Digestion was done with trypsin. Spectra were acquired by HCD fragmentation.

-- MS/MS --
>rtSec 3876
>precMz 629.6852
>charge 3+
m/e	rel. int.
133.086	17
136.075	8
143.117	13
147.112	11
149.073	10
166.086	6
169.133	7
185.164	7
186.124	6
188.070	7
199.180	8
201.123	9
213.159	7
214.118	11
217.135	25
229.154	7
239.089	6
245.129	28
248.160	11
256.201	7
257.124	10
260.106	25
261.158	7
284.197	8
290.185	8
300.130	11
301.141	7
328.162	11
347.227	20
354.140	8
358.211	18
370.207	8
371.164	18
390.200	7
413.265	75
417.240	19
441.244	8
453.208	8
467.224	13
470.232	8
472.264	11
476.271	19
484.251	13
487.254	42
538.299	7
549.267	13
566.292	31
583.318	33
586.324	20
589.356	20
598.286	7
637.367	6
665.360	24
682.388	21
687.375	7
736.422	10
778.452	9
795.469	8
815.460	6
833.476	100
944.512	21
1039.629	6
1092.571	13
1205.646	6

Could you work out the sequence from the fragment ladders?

The precursor's neutral mass is 1886.034 Da, given m/z 629.6852 and charge 3+.

The y ladder begins at 19.018 (water plus a proton) and is read from the C-terminus:
y1 147.112: +128.094 = K
y2 248.160: +101.048 = T
y3 347.227: +99.067 = V
y4 476.271: +129.044 = E
y5 589.356: +113.085 = L/I
y6 736.422: +147.066 = F
y7 833.476: +97.054 = P
y9 1092.571: +259.095 = a gap that fits C(+57.02) + V, or M + Q (order open)
y10 1205.646: +113.075 = L/I
Last y ion to MH+: 681.40 = an unassigned stretch

Starting from a proton (1.007), the b series reads from the N-terminus:
b2 214.118: +213.111 = a gap that fits G + R, or N + V (order open)
b3 328.162: +114.044 = N
b5 470.232: +142.070 = maybe A + A
b6 583.318: +113.086 = L/I
b7 682.388: +99.070 = V
b8 795.469: +113.081 = L/I

Combined: [213.111]N[142.070]LVL[259.095]PFLEVTK. These steps give only the mass of each gap. Read L as L or I.

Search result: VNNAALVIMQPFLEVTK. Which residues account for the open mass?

Gap 213.111 -> VN (213.111)
Gap 142.070 -> AA (142.074)
Gap 259.095 -> MQ (259.099)
Calculated mass 1886.034 Da; observed 1886.034 Da.

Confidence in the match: 99%
Identified fragments:
147.11	y1
248.16	y2
347.23	y3
476.27	y4
589.36	y5
736.42	y6
833.48	y7
417.24	y7++
1092.57	y9
1205.65	y10
214.12	b2
328.16	b3
470.23	b5
583.32	b6
682.39	b7
795.47	b8
815.46	y7-H2O
944.51	y8-NH3
472.26	y8-H2O++
453.21	b5-NH3
566.29	b6-NH3
665.36	b7-NH3
778.45	b8-NH3
186.12	a2
185.16	int LV-CO
201.12	int VT
213.16	int LV
217.14	int IM-CO
245.13	int IM
257.12	int NAA
260.11	int MQ
261.16	int FL
284.20	int ALV
300.13	int NNA
358.21	int PFL
370.21	int NAAL
371.16	int NNAA
390.20	int FLE
487.25	int PFLE
586.32	int PFLEV